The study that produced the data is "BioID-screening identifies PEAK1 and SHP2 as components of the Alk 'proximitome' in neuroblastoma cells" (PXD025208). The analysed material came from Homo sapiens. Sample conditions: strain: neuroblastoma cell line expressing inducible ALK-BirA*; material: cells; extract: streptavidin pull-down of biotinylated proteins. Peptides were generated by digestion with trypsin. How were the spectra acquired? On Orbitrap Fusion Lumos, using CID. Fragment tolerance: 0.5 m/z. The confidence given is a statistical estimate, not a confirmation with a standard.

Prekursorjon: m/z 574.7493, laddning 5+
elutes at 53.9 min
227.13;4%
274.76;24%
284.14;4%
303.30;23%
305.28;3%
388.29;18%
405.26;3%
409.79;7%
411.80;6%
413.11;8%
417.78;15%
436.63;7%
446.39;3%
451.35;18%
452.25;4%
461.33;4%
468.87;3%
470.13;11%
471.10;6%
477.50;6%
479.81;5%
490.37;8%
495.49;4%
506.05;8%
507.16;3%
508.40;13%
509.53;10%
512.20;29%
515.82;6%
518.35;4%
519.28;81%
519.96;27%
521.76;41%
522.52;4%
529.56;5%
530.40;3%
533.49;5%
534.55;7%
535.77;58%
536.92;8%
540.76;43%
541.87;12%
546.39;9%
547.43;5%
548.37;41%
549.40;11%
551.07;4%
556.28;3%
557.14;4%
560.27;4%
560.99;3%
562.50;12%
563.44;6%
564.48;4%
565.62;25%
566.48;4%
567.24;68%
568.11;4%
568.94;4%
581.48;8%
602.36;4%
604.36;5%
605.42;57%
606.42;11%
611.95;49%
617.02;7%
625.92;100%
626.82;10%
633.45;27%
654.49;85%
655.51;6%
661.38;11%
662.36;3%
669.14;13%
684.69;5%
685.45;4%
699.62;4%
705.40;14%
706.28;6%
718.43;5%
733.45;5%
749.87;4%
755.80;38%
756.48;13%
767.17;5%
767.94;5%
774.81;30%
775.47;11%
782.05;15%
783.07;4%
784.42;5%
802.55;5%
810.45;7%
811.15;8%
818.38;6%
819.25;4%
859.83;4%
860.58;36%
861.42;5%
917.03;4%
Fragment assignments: 451.35 is y1, 548.37 is y2, 274.76 is y2++, 605.42 is y3, 303.30 is y3++, 519.28 is y4++, 633.45 is y6++, 669.14 is y7++, 782.05 is y9++, 521.76 is y9+++, 540.76 is y10+++, 533.49 is b2, 705.40 is b4, 818.38 is b5, 625.92 is b6++, 654.49 is b7++, 860.58 is b11++, 755.80 is b13+++, 562.50 is a3, 452.25 is y1 M+1, 549.40 is y2 M+1, 606.42 is y3 M+1, 706.28 is b4 M+1, 819.25 is b5 M+1
Best match: [TMTpro]-VEGDLK[TMTpro]GPEADIK[TMTpro]GPK[TMTpro]
Assignment confidence: 0.99
Elemental formula: C104[13C]28H221N23[15N]8O37 | Theoretical neutral mass: 2868.7067 Da | Share of listed intensity explained: 50% | Backbone bonds with an ion: 12 of 15 | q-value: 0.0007 | Source protein: Neuroblast differentiation-associated protein AHNAK (AHNAK, Q09666) | Protein positions: 4746-4761